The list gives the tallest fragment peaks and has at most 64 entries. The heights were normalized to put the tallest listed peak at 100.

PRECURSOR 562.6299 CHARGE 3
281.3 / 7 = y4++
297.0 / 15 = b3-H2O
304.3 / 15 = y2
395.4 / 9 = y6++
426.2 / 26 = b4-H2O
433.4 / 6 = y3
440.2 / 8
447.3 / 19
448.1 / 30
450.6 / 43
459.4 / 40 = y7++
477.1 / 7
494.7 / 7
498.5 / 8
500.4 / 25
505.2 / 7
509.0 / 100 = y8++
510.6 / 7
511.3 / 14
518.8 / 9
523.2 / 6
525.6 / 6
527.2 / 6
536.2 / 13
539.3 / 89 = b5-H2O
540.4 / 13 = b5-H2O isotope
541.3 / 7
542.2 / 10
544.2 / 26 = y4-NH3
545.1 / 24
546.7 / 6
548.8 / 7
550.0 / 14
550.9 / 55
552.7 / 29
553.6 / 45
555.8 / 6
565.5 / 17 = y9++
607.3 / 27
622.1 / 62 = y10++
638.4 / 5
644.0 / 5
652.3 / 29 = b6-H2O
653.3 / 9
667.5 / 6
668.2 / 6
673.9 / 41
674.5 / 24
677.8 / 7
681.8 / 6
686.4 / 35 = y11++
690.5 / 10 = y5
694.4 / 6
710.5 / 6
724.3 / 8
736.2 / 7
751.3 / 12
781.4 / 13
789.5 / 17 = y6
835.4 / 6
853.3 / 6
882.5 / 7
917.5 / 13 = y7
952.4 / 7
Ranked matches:
1. EGQEIIVQVEKEER [near certain, 99%]
Molecular formula: C71H120N20O27
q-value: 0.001

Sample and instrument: The study's record names Bathymodiolus thermophilus and Bathymodiolus azoricus. Recorded for this sample: material: gill tissue. Cleavage enzyme: trypsin. MS2 resolution: low (0.5 m/z tolerance).